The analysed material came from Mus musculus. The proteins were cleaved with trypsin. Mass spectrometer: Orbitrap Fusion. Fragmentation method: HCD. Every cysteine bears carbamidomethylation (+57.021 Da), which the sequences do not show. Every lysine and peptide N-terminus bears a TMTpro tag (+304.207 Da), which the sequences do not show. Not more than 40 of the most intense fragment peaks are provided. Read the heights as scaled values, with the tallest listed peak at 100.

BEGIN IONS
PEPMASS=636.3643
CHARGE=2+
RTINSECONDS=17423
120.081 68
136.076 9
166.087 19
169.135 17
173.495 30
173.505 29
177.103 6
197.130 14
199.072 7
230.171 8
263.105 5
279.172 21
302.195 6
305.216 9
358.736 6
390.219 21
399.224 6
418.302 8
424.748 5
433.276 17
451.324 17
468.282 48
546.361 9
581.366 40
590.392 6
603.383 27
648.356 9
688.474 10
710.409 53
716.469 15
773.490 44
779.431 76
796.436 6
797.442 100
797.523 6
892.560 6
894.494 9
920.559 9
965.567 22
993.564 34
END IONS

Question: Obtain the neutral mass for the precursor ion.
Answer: 1270.714 Da [(m/z − 1.00728) × 2].

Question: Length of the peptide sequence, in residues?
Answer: Residues: 8.

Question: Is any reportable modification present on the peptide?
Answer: No modification to report.

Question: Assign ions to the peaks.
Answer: y1+ = 166.087, y2+ = 279.172, b1+ = 468.282, b2+ = 581.366, b3+ = 710.409, b4+ = 797.442, b5+ = 894.494, b6+ = 993.564, b4-H2O+ = 779.431, a6+ = 965.567, int(PV-CO) = 169.135, int(PV) = 197.130, immonium F = 120.081, immonium Y = 136.076, tag ion = 305.216

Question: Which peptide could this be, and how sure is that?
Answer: YIESPVLF
P(correct): 99%
Close rivals: n/a

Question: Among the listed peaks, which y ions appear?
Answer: y1 and y2.

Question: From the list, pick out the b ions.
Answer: b1, b2, b3, b4, b5 and b6.

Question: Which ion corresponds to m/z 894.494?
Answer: The ion observed at m/z 894.494 is b5+. It represents the first 5 residues (YIESP), charge 1+.

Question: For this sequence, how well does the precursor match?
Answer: theoretical_mz=636.3640; error=+0.5 ppm.